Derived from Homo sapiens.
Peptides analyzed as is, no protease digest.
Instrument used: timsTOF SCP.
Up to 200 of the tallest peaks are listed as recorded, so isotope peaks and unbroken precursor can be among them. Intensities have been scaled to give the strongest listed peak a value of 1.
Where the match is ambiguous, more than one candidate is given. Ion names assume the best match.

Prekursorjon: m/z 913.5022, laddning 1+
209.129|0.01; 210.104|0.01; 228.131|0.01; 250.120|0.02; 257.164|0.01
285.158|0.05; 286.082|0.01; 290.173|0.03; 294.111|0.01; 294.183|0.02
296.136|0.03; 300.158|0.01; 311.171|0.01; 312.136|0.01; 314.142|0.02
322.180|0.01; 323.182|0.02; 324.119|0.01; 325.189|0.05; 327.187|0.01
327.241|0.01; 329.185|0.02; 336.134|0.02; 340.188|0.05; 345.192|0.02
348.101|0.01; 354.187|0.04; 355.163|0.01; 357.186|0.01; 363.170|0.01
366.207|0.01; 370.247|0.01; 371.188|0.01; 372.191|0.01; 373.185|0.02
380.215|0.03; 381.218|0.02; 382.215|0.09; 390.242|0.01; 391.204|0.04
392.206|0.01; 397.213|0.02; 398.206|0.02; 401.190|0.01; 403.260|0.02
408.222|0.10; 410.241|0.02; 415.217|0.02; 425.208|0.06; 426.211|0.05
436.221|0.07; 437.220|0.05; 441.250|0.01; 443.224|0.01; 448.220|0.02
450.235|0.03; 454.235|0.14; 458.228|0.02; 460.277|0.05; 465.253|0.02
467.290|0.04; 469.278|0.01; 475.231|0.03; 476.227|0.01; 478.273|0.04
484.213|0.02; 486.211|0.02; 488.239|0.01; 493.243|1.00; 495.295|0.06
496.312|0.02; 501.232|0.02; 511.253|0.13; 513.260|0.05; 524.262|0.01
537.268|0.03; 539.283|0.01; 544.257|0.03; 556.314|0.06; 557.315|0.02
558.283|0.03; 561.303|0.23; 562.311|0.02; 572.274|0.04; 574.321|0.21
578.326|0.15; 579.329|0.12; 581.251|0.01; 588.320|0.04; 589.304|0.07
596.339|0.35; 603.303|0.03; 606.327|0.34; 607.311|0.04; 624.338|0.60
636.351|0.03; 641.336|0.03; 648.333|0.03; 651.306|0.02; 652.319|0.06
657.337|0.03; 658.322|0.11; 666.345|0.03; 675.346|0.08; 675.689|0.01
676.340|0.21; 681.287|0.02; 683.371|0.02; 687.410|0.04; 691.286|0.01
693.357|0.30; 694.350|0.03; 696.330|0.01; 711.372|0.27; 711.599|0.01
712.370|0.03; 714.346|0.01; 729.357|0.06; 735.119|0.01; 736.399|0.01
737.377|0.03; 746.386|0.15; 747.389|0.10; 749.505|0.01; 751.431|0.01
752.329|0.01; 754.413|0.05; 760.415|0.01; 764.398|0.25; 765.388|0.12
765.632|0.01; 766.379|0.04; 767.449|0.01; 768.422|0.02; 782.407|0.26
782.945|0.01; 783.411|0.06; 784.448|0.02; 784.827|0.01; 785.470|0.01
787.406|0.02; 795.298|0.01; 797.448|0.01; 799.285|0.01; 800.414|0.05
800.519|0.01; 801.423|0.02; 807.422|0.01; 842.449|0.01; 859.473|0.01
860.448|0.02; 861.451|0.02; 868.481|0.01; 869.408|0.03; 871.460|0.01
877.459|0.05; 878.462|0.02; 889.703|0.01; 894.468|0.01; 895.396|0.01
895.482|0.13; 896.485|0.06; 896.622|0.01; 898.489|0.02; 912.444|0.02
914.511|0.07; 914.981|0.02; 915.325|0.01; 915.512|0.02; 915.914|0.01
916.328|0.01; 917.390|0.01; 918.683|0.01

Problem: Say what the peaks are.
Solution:
290.173 y(3)
403.260 y(4)
460.277 y(5)
574.321 y(6)
687.410 y(7)
784.448 y(8)
340.188 b(3)
454.235 b(4)
511.253 b(5)
624.338 b(6)
711.372 b(7)
782.407 b(8)
556.314 y(6)-H2O
436.221 b(4)-H2O
493.243 b(5)-H2O
606.327 b(6)-H2O
607.311 b(6)-NH3
693.357 b(7)-H2O
694.350 b(7)-NH3
764.398 b(8)-H2O
765.388 b(8)-NH3
596.339 a(6)
683.371 a(7)
754.413 a(8)
895.482 precursor-H2O
228.131 IN internal
285.158 ING internal
325.189 PIN internal
329.185 GLSA internal
372.191 NGLS internal
382.215 PING internal
495.295 PINGL internal
437.220 b(4)-H2O 13C
557.315 y(6)-H2O 13C
712.370 b(7) 13C
766.379 b(8)-NH3 13C
783.411 b(8) 13C
896.485 precursor-H2O 13C

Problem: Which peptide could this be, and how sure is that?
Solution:
1. EPINGLSAL [secure]

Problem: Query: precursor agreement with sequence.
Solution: +3.6 ppm, based on a calculated m/z of 913.4989.

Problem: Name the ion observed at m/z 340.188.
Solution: m/z 340.188 corresponds to b(3), i.e. the first 3 residues (EPI), charge 1+.